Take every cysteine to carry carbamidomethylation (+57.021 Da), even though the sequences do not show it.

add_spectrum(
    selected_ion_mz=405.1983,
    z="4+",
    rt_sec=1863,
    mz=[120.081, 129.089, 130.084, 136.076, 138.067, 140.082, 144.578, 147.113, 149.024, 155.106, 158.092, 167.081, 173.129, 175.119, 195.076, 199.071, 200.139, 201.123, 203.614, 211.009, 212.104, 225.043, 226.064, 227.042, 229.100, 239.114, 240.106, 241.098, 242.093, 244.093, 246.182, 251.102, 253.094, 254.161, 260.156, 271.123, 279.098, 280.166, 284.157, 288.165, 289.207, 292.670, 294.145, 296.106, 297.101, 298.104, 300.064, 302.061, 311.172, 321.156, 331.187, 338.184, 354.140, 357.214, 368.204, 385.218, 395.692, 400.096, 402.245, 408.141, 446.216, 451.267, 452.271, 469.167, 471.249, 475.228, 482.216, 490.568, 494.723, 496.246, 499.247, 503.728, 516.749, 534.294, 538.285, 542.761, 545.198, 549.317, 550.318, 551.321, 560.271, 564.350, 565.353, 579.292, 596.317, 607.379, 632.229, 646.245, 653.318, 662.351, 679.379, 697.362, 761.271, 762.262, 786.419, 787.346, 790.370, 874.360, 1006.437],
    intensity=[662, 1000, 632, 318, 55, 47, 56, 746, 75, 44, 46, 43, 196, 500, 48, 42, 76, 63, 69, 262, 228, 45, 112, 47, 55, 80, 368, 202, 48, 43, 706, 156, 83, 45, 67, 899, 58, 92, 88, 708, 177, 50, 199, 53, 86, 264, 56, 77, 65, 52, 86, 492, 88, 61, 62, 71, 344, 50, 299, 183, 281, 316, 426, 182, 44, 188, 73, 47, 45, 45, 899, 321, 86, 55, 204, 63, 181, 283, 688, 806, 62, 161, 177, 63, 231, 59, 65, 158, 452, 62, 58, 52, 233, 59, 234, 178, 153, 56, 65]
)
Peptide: MRPNIDTHDYEVK (99%)
PTMs: none
Theoretical neutral mass: 1616.7617 Da
Precursor error: +1.5 ppm
Explained intensity: 36%
Backbone bonds with an ion: 10 of 12
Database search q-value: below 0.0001
From protein: Translation initiation factor IF-3 (infC, P0A3L0)
Protein positions: 100-112
Protein's organism: Brucella abortus
Assigned peaks:
130.08	y1-NH3
136.08	immonium Y
144.58	b2++
147.11	y1
246.18	y2
260.16	a2
271.12	b2-NH3
354.14	internal DTH
357.21	y3-H2O
368.20	internal RPN
395.69	y6++
408.14	internal DYE
446.22	y7++
469.17	internal DTHD
471.25	a4
482.22	b4-NH3
494.72	y8-H2O++
496.25	y12+++
499.25	b4
503.73	y8++
538.29	y4
545.20	internal HDYE
560.27	y9++
653.32	y5
790.37	y6
1006.44	y8

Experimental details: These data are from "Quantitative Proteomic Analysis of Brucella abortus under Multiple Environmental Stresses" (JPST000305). The sample analysed here came from Brucella abortus. Sample conditions: strain: 104-M; material: cells. enzyme=trypsin. Instrument = Q Exactive.